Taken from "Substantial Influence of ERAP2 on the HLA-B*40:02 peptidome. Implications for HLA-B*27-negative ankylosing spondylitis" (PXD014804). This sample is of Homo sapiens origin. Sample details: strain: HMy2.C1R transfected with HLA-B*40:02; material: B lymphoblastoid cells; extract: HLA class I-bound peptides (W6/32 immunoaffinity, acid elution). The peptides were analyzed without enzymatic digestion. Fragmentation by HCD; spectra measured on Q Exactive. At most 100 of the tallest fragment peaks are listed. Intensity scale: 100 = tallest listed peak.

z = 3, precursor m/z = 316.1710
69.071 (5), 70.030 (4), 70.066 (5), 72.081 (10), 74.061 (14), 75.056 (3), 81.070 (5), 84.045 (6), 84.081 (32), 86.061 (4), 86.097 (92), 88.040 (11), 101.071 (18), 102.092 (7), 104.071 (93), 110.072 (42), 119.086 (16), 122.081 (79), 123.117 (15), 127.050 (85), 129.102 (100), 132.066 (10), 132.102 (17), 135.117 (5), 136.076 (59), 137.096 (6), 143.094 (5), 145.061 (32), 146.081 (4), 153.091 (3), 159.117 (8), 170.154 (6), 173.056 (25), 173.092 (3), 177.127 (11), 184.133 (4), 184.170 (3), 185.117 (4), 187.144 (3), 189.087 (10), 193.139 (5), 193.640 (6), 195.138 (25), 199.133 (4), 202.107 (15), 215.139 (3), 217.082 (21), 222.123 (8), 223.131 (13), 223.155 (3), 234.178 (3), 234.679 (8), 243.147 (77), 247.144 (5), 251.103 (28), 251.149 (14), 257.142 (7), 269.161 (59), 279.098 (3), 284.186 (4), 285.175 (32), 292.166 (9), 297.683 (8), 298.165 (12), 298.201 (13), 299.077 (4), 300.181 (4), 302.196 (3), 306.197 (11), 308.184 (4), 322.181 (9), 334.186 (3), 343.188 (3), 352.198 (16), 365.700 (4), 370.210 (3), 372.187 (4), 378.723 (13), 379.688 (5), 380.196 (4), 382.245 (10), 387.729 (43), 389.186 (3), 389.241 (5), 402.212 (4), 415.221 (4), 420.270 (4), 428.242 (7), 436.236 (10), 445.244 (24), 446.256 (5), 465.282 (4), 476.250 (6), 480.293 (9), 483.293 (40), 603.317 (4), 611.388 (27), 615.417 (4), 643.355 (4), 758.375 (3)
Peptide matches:
- GDYKTIHL (prob. 99%)
Calculated mass: 945.4920 Da
Mass error: -0.9 ppm
Source protein: Staphylococcal nuclease domain-containing protein 1 (SND1, Q7KZF4)
Location: 363-370
Organism: Homo sapiens
Observed mass: 945.491 Da
Order not shown by the fragments: none
Fragment annotation: {"imm(L/I)": 86.10, "y2": 269.16, "imm(Y)": 136.08, "y6++": 387.73, "imm(H)": 110.07, "y4": 483.29, "a2": 145.06, "imm(K-NH3)": 84.08, "y5": 611.39, "b2": 173.06, "y7++": 445.24, "y1": 132.10, "int TIH": 352.20, "imm(T)": 74.06, "y2-H2O": 251.15, "y6-H2O++": 378.72, "y5++": 306.20, "imm(D)": 88.04, "y7-H2O++": 436.24, "y3": 382.25, "int KTIH": 480.29, "y5-NH3++": 297.68, "y4-H2O": 465.28, "int TIH-H2O": 334.19}